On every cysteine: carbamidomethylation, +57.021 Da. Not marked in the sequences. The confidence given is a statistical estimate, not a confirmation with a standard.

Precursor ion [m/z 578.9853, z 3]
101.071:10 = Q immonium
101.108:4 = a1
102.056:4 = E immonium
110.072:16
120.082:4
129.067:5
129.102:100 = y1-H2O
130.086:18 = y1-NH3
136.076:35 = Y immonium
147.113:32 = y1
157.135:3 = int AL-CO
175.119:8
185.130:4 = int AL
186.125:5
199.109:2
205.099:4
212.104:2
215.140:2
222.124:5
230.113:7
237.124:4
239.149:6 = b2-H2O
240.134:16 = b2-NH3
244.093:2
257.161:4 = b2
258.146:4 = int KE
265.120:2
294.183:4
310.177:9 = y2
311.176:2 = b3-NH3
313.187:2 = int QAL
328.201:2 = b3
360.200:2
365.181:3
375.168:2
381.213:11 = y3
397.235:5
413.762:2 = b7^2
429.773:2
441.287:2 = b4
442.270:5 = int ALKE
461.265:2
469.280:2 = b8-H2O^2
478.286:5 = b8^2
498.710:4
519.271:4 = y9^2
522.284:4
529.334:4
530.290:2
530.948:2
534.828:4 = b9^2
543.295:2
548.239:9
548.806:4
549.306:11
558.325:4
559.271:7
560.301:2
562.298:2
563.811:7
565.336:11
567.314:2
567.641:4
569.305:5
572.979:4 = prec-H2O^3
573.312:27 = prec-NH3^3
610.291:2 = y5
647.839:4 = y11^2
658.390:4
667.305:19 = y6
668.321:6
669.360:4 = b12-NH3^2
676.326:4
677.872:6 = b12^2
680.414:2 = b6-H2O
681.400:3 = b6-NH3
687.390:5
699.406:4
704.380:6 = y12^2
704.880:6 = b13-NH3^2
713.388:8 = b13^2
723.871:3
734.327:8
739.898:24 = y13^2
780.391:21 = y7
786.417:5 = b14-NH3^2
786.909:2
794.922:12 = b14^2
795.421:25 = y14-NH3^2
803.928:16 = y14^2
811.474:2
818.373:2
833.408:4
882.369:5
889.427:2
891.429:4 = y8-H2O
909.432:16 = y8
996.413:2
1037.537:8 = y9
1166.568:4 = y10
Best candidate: KQALKEKELGNDAYK, 99%
Formula: C76H127N21O25
Calculated monoisotopic mass: 1733.9312 Da
Precursor mass error: +1.7 ppm
Intensity explained: 70%
Precursor neutral mass: 1733.934 Da
Order not fixed by the main ion series: N11-D12

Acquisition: The sample derives from Homo sapiens. Recorded for this sample: strain: HCC1937; material: cells; extract: HLA class I bound peptides (immunoprecipitation); method: Q Exactive. Fragmented by HCD.